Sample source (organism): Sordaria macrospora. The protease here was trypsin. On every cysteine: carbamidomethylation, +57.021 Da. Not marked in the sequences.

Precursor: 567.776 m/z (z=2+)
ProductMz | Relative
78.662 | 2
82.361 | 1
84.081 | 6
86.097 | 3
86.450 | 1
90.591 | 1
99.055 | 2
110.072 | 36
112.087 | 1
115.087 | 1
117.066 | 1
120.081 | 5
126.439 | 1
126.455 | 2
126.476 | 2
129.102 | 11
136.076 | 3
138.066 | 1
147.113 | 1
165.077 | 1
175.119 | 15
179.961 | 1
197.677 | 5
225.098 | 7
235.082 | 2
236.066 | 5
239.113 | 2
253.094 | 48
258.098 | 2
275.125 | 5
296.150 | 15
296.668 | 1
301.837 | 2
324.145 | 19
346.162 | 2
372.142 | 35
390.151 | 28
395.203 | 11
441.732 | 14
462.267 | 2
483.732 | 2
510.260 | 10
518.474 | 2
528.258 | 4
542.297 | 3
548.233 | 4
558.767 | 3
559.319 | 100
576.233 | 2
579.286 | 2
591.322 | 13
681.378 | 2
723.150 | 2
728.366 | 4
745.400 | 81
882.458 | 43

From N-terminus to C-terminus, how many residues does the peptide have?
Number of residues: 9.

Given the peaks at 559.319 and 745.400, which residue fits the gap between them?
The two peaks differ by 186.081; this matches tryptophan (W), residue mass 186.079.

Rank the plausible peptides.
DHHWPSTVR [99%]

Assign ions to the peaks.
559.319 is y5, 745.400 is y6, 253.094 is b2, 882.458 is y7, 110.072 is immonium H, 372.142 is b3-H2O, 390.151 is b3, 324.145 is internal HW, 296.150 is internal HW-CO, 175.119 is y1, 441.732 is y7++, 510.260 is y8++, 225.098 is a2, 275.125 is internal HH, 728.366 is y6-NH3, 548.233 is a4, 558.767 is precursor-H2O++, 542.297 is y5-NH3, 576.233 is b4, 462.267 is y4, 235.082 is b2-H2O, 112.087 is immonium R-NH3

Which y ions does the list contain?
y1, y4, y5, y6, y7 and y8.

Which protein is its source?
Uncharacterized protein (SMACR_03115, A0A8S8ZZR6), residues 67 to 75.